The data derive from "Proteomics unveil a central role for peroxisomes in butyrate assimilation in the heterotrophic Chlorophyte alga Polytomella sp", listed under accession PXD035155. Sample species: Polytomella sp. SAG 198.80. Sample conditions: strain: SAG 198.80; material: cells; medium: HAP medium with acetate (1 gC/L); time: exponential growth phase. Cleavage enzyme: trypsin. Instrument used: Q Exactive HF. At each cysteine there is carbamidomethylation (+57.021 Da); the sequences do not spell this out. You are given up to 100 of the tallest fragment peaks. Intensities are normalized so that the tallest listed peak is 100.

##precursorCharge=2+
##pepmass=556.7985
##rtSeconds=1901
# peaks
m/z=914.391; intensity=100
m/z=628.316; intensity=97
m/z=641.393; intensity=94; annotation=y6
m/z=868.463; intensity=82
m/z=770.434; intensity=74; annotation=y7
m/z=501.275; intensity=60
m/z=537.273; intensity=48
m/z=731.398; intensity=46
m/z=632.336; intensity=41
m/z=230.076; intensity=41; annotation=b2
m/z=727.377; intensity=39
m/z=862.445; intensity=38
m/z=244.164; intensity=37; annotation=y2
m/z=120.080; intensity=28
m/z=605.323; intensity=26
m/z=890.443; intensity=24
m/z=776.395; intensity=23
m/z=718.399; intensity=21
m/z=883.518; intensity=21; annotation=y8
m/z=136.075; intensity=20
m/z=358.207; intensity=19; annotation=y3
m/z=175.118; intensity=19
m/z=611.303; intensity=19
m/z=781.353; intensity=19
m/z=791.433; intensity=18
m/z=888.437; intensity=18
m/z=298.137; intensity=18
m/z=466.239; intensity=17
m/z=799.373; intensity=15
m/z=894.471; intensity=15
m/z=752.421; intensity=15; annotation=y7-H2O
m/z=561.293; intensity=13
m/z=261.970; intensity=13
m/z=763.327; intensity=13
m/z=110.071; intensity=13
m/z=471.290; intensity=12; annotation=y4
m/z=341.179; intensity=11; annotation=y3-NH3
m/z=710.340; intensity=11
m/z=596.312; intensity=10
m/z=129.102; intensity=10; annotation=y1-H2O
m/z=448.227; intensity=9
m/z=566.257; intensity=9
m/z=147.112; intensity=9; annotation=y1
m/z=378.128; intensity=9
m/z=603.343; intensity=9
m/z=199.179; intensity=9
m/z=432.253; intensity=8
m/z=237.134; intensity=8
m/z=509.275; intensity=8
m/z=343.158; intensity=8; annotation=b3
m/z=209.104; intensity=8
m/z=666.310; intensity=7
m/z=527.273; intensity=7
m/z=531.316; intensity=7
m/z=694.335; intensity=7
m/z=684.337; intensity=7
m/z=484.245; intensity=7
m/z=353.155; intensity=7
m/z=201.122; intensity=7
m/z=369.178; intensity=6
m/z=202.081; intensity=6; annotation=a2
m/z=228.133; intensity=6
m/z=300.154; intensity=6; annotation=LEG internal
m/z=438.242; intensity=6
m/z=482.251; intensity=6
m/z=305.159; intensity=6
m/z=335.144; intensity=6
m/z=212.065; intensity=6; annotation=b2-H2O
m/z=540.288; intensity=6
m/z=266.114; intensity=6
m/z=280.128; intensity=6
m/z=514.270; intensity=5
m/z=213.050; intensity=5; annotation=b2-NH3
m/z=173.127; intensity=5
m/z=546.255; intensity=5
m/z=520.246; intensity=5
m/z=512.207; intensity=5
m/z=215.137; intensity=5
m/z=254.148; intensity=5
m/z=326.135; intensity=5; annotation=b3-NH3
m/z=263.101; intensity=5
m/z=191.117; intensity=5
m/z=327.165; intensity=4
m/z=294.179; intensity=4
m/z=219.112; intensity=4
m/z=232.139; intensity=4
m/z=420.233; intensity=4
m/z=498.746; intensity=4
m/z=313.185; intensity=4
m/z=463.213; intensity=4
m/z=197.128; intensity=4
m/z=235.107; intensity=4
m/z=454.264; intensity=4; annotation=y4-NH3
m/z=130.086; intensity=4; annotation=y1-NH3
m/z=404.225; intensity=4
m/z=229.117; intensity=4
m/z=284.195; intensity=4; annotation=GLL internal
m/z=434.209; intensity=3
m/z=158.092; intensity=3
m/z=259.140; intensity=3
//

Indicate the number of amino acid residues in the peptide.
10 residues long.

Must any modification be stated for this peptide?
The answer is no.

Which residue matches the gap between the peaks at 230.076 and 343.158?
The gap is 113.082, which matches leucine or isoleucine (L/I), residue mass 113.084.

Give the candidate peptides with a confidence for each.
DNLEGLLNPK - very strong

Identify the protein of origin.
Large ribosomal subunit protein uL15/eL18 domain-containing protein (PPAR00522_LOCUS15275, A0A7S0VE23, Polytomella parva), residues 218 to 227.

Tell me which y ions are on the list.
y1, y2, y3, y4, y6, y7 and y8.